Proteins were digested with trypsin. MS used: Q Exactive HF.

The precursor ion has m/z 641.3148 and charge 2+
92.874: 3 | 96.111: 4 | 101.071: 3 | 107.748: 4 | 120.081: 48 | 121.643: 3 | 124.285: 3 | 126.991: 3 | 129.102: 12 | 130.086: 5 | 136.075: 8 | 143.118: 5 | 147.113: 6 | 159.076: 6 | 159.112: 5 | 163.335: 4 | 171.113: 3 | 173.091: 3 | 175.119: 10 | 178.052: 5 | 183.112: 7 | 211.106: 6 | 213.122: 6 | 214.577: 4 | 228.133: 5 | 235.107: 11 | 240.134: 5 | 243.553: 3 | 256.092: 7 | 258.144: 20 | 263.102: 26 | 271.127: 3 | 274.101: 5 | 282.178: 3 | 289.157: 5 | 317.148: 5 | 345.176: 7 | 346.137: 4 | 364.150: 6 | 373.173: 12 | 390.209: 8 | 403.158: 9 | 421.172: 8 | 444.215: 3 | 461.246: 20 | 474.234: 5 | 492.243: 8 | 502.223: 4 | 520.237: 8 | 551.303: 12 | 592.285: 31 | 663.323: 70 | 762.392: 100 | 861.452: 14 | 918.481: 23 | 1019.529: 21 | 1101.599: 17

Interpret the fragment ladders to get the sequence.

Charge 2+ and m/z 641.3148 put the neutral mass of the precursor at 1280.615 Da.

y series, read from the C-terminus, starting from water plus a proton (19.018):
y1 175.119: +156.101 = R
y 390.209: +215.090 = a gap that fits N + T, or Q + S (order open)
y 461.246: +71.037 = A
y 592.285: +131.039 = M
y 663.323: +71.038 = A
y 762.392: +99.069 = V
y 861.452: +99.060 = V
y 918.481: +57.029 = G
y 1019.529: +101.048 = T
End of the y ladder to MH+: 262.09 = a gap that fits D + F, or M + M (order open)

Start at 1.007 (a proton) and follow the b series from the N-terminus:
b2 263.102: +262.095 = a gap that fits D + F, or M + M (order open)
b3 364.150: +101.048 = T
b4 421.172: +57.022 = G
b5 520.237: +99.065 = V

That gives {262.095}TGVVAMA{215.090}R; these steps do not settle the rest.

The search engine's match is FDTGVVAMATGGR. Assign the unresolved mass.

262.095: FD, 262.095 by calculation
215.090: TGG, 215.091 by calculation
The whole peptide comes to 1280.618 Da, against 1280.615 measured.

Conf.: 99%
Fragment assignments: 762.392 y8, 663.323 y7, 120.081 immonium F, 592.285 y6, 263.102 b2, 918.481 y10, 1019.529 y11, 258.144 internal TGV, 461.246 y5, 861.452 y9, 373.173 internal DTGV, 235.107 a2, 175.119 y1, 403.158 b4-H2O, 520.237 b5, 421.172 b4, 390.209 y4, 492.243 a5, 256.092 internal DTG-H2O, 159.076 internal TG, 364.150 b3, 274.101 internal DTG, 143.118 internal VA-CO, 240.134 internal TGV-H2O, 346.137 b3-H2O, 173.091 internal AT, 171.113 internal VA, 444.215 y5-NH3